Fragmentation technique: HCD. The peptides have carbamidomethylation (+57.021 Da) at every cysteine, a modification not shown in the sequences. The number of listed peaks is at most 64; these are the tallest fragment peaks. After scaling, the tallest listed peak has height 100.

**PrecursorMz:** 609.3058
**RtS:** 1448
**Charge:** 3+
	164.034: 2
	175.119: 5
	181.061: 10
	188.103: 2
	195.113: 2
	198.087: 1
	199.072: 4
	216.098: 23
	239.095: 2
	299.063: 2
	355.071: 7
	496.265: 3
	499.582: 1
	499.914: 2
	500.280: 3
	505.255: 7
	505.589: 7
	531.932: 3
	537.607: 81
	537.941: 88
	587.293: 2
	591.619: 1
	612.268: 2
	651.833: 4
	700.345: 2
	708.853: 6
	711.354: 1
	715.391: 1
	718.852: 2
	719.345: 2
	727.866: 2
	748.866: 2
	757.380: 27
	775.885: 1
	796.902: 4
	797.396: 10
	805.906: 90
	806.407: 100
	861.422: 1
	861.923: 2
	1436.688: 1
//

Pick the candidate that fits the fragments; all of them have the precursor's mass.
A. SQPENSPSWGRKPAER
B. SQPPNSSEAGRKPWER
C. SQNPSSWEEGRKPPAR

It's B: SQPPNSSEAGRKPWER. b and y ions with a match: 6 for A, 9 for B and 4 for C.

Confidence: 0.99
Identified fragments: {"175.12": "y(1)", "587.29": "y(4)", "715.39": "y(5)", "500.28": "y(8)²⁺", "651.83": "y(11)²⁺", "708.85": "y(12)²⁺", "757.38": "y(13)²⁺", "505.26": "y(13)³⁺", "805.91": "y(14)²⁺", "537.61": "y(14)³⁺", "216.10": "b(2)", "700.35": "y(12)-NH3²⁺", "748.87": "y(13)-NH3²⁺", "796.90": "y(14)-H2O²⁺", "797.40": "y(14)-NH3²⁺", "861.42": "y(15)-NH3²⁺", "198.09": "b(2)-H2O", "199.07": "b(2)-NH3", "188.10": "a(2)", "612.27": "internal PPNSSE", "505.59": "y(13)³⁺+i", "537.94": "y(14)³⁺+i", "806.41": "y(14)²⁺+i", "861.92": "y(15)-NH3²⁺+i"}